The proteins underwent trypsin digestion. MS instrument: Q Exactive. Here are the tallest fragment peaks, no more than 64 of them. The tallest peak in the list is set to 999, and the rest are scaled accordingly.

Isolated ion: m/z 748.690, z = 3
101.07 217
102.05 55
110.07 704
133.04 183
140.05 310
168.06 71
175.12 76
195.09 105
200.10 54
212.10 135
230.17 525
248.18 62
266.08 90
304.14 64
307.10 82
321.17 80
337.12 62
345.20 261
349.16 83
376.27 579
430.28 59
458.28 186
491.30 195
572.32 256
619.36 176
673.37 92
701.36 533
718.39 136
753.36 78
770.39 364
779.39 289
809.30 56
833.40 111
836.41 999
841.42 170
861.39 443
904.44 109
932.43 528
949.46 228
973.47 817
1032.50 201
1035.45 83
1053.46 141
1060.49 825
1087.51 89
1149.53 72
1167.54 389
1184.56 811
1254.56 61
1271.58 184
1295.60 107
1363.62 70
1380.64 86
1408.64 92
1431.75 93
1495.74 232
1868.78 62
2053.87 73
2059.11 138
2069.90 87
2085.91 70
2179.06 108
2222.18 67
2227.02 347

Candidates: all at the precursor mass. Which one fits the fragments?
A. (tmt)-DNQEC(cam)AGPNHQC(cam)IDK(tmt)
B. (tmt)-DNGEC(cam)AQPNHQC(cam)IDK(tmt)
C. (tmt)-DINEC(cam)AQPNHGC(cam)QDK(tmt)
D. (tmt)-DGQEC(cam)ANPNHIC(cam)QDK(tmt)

Final answer: C, (tmt)-DINEC(cam)AQPNHGC(cam)QDK(tmt). Matching the b and y ions to the spectrum gives 4 for A, 4 for B, 18 for C and 6 for D.

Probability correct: 0.99
Fragment matches:
836.41 → y5
1060.49 → b7
973.47 → y6
1184.56 → y8
110.07 → imm H
376.27 → y1
701.36 → b4
932.43 → b6
230.17 → cleaved tag
861.39 → b5
1167.54 → y8-NH3
779.39 → y4
345.20 → b1
572.32 → b3
101.07 → imm Q
1032.50 → a7
491.30 → y2
458.28 → b2
1271.58 → b9
133.04 → imm C(cam)
619.36 → y3
212.10 → int PN
833.40 → a5
904.44 → a6
1295.60 → y9-NH3
195.09 → int HG
673.37 → a4
1408.64 → b10
1087.51 → y7
1380.64 → a10
349.16 → int PNH
1868.78 → b14
1254.56 → b9-NH3
430.28 → a2
102.05 → imm E
200.10 → int AQ